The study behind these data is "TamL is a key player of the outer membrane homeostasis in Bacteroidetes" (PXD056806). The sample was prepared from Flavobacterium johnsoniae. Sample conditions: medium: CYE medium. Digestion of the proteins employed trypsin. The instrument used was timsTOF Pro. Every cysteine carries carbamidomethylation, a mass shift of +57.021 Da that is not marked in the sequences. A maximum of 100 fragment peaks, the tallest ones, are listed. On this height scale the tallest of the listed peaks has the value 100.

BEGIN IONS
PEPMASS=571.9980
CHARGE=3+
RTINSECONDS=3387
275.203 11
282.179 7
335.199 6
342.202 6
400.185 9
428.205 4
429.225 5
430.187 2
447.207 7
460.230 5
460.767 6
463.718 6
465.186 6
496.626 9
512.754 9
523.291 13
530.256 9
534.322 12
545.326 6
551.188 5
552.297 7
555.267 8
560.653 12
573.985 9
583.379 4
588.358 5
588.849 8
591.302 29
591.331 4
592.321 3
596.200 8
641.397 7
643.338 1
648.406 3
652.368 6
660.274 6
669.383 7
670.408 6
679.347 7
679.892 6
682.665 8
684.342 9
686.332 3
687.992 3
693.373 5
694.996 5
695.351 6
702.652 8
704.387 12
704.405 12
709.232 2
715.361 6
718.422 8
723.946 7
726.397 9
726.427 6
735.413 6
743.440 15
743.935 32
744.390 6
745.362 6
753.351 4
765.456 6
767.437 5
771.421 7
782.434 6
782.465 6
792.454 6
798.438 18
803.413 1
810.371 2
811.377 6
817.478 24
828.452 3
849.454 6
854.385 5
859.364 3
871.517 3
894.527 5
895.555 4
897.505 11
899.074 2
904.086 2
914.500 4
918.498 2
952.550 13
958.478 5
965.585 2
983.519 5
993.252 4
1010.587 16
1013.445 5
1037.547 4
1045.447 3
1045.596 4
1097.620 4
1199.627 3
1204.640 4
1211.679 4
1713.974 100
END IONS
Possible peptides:
#1 DIAQLKEVIISNDKK (prob. 99%)
PTMs: none
Chemical formula: C75H132N20O25
Theoretical neutral mass: 1712.9672 Da
Bond coverage: 8 of 14
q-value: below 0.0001
Residues the ladder does not order: D1-I2, A3-Q4, L5-K6, S11-D13
Peak identities:
precursor	1713.974
y5	591.302
y7	817.478
b7	798.438
b9	1010.587
y13++	743.440
y9++	523.291
y6	704.387
b8	897.505
y2	275.203
b6	669.383
a6	641.397
int. EVI	342.202
b6-NH3	652.368
b6++	335.199
y9	1045.596
b4	428.205